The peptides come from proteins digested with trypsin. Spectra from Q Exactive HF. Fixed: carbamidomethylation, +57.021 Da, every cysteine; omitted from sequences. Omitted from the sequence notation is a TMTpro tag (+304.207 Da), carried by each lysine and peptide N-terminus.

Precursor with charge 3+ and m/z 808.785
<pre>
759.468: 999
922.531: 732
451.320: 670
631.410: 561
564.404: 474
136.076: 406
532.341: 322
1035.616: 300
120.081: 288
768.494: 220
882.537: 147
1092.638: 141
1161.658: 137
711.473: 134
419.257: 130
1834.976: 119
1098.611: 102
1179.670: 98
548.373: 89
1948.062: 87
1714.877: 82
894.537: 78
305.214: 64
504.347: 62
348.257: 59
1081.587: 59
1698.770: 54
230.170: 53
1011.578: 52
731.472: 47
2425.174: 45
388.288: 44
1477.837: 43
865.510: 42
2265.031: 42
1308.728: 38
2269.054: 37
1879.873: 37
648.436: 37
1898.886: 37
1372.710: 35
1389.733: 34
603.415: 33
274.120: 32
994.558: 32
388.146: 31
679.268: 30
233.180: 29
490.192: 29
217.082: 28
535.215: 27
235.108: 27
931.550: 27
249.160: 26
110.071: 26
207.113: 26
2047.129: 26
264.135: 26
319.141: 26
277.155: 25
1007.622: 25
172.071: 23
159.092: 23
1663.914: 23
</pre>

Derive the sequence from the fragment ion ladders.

With m/z 808.785 and charge 3+, the precursor has a neutral mass of 2423.333 Da.

Reading from the C-terminal end, the y series starts at water plus a proton (19.018):
y1 451.320: +432.302 = K(+304.21)
y2 564.404: +113.084 = L/I
y3 711.473: +147.069 = F
y4 768.494: +57.021 = G
y5 882.537: +114.043 = N
y6 1011.578: +129.041 = E
y7 1098.611: +87.033 = S
y(n) 1389.733: +291.122 = a gap (could be Q + Y, in either order)
From the last y ion to the whole peptide (MH+): 1034.61 = an unresolved gap

b series, N-terminal end first, starting from the mass of a proton (1.007):
b1 419.257: +418.250 = N with the terminal +304.21
b2 532.341: +113.084 = L/I
b3 631.410: +99.069 = V
b4 759.468: +128.058 = Q
b5 922.531: +163.063 = Y
b6 1035.616: +113.085 = L/I
b7 1092.638: +57.022 = G
b8 1179.670: +87.032 = S

The complement of y 1098.611 lies 147.07 from b 1179.670: F

The peptide NIVQYLGSFSENGFIK is the match, with a theoretical mass of 2423.335 Da. Note that the steps do not separate L from I.

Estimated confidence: firm
Assignments: [(120.081, "Imm-F"), (136.076, "Imm-Y"), (172.071, "internal-NG"), (207.113, "internal-SF-CO"), (217.082, "internal-SE"), (235.108, "internal-SF"), (249.160, "internal-YL-CO"), (277.155, "internal-YL"), (305.214, "whole tag"), (319.141, "internal-NGF"), (388.146, "internal-SENG"), (419.257, "b1"), (451.320, "y1"), (504.347, "a2"), (532.341, "b2"), (564.404, "y2"), (603.415, "a3"), (631.410, "b3"), (711.473, "y3"), (731.472, "a4"), (759.468, "b4"), (768.494, "y4"), (865.510, "y5-NH3"), (882.537, "y5"), (894.537, "a5"), (922.531, "b5"), (994.558, "y6-NH3"), (1007.622, "a6"), (1011.578, "y6"), (1035.616, "b6"), (1081.587, "y7-NH3"), (1092.638, "b7"), (1098.611, "y7"), (1161.658, "b8-H2O"), (1179.670, "b8"), (1308.728, "b9-H2O"), (1372.710, "y10-NH3"), (1389.733, "y10")]